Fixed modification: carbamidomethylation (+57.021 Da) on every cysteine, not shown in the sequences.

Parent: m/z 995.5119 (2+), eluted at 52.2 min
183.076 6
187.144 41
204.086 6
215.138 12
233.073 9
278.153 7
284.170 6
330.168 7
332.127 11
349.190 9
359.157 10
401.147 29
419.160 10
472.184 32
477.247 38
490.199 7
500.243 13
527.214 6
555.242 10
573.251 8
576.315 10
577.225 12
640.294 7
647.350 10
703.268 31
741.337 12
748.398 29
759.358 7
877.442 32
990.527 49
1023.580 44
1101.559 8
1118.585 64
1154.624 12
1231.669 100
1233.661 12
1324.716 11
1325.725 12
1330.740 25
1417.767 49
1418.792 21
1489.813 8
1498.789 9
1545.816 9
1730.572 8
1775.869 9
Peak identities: y2 +MK = 278.153; y3 +A = 349.190; y5 +GA = 477.247; y6 +V = 576.315; y7 +A = 647.350; y8 +T = 748.398; y9 +E = 877.442; y10 +L = 990.527; y11 +Q = 1118.585; y12 +I = 1231.669; y13 +V = 1330.740; y14 +S = 1417.767; y16 +GA = 1545.816; y18 +DN[Deamidated] = 1775.869; b2 +TL = 215.138; b3 +D = 330.168; b6 +N[Deamidated]GA = 573.251; b8 +SV = 759.358; y11-NH3 = 1101.559; b6-H2O = 555.242; b8-H2O = 741.337; a2 = 187.144
Likeliest peptide: TLDN[Deamidated]GASVIQLETAVGAAMK
Reliability: very high, 98%
PTMs: deamidation on N4; Calculated monoisotopic mass: 1989.0089 Da; Explained intensity: 62%; Backbone bonds with an ion: 15 of 19; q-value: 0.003; Protein match: UTP--glucose-1-phosphate uridylyltransferase (NEZAVI_LOCUS11781, A0A9P0HIG0); Protein positions: 374-393; Taxon: Nezara viridula; Measured neutral mass: 1989.009 Da; Order taken from the database: T1-L2, G5-A6, G16-A17, M19-K20

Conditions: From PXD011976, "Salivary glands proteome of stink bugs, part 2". organism=Nezara viridula. Conditions of this sample: material: salivary glands; sex and stage: mature female; extract: soluble protein extract, trypsin digest. The proteins were cleaved with trypsin. Acquired on Q Exactive Plus.